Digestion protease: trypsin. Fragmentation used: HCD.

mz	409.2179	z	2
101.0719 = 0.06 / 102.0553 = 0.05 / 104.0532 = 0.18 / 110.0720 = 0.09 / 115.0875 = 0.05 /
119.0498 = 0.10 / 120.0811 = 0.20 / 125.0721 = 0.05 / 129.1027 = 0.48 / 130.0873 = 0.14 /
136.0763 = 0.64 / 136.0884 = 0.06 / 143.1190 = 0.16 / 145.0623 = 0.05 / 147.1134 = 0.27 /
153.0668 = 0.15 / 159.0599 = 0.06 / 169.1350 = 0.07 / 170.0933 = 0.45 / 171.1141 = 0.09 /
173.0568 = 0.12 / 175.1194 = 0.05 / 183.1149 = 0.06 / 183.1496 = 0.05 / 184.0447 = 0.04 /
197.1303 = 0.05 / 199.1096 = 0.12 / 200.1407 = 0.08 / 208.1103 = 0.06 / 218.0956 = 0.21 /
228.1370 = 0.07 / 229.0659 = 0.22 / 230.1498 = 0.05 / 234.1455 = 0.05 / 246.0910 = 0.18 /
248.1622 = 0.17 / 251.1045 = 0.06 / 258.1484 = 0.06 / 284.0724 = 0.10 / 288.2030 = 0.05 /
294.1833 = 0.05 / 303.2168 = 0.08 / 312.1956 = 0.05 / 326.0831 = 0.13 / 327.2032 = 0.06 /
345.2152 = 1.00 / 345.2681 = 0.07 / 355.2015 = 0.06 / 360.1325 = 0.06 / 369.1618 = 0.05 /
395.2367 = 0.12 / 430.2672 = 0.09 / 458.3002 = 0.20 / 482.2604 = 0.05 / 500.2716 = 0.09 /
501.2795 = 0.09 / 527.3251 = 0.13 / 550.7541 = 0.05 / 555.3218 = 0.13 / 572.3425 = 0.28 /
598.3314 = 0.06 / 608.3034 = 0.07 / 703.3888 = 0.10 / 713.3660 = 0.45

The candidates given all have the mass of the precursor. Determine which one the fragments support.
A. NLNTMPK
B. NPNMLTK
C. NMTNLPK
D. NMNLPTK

Candidate D: NMNLPTK.

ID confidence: 0.99
Fragment assignments: 104.0532 (immonium M); 129.1027 (y1-18); 130.0873 (y1-17); 147.1134 (y1); 218.0956 (a2); 229.0659 (b2-17); 230.1498 (y2-18); 246.0910 (b2); 248.1622 (y2); 294.1833 (int LPT-18); 312.1956 (int LPT); 327.2032 (y3-18); 345.2152 (y3); 360.1325 (b3); 458.3002 (y4); 555.3218 (y5-17); 572.3425 (y5); 703.3888 (y6)